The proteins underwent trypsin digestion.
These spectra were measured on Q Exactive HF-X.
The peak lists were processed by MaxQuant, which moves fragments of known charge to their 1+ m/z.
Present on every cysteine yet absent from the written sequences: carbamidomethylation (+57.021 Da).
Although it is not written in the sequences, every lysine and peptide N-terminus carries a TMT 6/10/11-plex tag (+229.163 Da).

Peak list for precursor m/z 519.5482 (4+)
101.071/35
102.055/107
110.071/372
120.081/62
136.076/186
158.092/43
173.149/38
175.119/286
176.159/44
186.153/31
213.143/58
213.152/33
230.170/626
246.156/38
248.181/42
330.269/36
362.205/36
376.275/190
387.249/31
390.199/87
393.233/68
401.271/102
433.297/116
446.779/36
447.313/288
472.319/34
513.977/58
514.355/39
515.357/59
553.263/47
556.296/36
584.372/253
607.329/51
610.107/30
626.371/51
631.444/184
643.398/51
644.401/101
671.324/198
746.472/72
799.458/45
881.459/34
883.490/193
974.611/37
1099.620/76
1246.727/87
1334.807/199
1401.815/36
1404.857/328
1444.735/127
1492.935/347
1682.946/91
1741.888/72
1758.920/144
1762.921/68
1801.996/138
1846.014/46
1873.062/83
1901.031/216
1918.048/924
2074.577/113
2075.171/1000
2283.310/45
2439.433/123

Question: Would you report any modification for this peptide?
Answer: Modifications to report: none.

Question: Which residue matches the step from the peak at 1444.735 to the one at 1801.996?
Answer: The gap is 357.261, which matches lysine (K) with a TMT 6/10/11-plex tag, residue mass 357.258.

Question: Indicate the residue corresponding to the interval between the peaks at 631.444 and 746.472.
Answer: Taking the difference yields 115.028, in agreement with aspartate (D), residue mass 115.027.

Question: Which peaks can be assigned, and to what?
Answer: y1 = 175.119; y3 = 631.444; y4 = 746.472; y8 = 1404.857; y10 = 1682.946; b1 = 393.233; b2 = 556.296; b3 = 671.324; b5 = 1099.620; b8 = 1444.735; b9 = 1801.996; y1-NH3 = 158.092; precursor = 2075.171; imm(E) = 102.055; imm(Y) = 136.076; whole tag = 230.170

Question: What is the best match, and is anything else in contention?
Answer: YYDAKTEDKVR (secure, 99%)